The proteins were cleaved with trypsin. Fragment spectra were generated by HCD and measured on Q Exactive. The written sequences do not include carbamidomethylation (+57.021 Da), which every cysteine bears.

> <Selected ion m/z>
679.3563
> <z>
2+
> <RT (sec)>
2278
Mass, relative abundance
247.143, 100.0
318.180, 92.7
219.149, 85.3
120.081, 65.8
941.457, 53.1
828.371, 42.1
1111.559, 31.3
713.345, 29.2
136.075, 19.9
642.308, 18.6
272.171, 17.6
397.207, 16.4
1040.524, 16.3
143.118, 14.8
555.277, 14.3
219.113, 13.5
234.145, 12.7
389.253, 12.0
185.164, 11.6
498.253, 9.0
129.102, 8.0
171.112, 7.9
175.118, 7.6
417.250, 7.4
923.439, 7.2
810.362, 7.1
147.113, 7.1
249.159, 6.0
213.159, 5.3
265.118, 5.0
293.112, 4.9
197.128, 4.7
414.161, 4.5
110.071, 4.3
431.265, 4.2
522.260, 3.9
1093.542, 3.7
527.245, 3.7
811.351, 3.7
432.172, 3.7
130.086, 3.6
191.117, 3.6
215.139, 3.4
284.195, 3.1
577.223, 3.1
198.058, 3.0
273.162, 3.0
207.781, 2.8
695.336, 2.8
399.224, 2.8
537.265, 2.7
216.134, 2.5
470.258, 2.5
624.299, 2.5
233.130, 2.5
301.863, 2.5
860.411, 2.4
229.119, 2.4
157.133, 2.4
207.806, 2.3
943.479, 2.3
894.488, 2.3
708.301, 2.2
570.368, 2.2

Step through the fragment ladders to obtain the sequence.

Precursor: m/z 679.3563; charge: 2+; neutral mass: 1356.698 Da.

Series: y; read from: C-terminus; start: water plus a proton (19.018):
y1 147.113: +128.095 = K
y2 234.145: +87.032 = S
y3 397.207: +163.062 = Y
y4 498.253: +101.046 = T
y5 555.277: +57.024 = G
y6 642.308: +87.031 = S
y7 713.345: +71.037 = A
y8 828.371: +115.026 = D
y9 941.457: +113.086 = L/I
y10 1040.524: +99.067 = V
y11 1111.559: +71.035 = A
Going from the last y ion to the whole peptide (MH+): 246.15 = possibly F + V (order not shown)

b ladder (N-terminus first), start = proton (1.007):
b2 247.143: +246.136 = possibly F + V (order not shown)
b3 318.180: +71.037 = A
b4 417.250: +99.070 = V

That gives {246.136}AVLDASGTYSK; these steps do not settle the rest. L stands for leucine or isoleucine, which have the same mass.

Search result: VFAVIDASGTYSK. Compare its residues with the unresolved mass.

246.136 = VF (calculated 246.137)
Total: 1356.693 Da calculated, 1356.698 Da from the precursor.

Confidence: firm
Matched peaks: immonium F 120.08, y1-H2O 129.10, y1-NH3 130.09, immonium Y 136.08, internal-AV-CO 143.12, y1 147.11, internal-AV 171.11, internal-VI-CO 185.16, internal-FA-CO 191.12, internal-VI 213.16, y2-H2O 216.13, internal-FA 219.11, a2 219.15, internal-ID 229.12, y2 234.15, b2 247.14, internal-TY 265.12, internal-AVI 284.20, b3 318.18, a4 389.25, y3 397.21, internal-AVID 399.22, b4 417.25, internal-FAVI 431.27, y4 498.25, y5-H2O 537.27, y5 555.28, y6-H2O 624.30, y6 642.31, y7-H2O 695.34, y7 713.35, y8-H2O 810.36, y8-NH3 811.35, y8 828.37, y9-H2O 923.44, y9 941.46, b10-H2O 943.48, y10 1040.52, y11-H2O 1093.54, y11 1111.56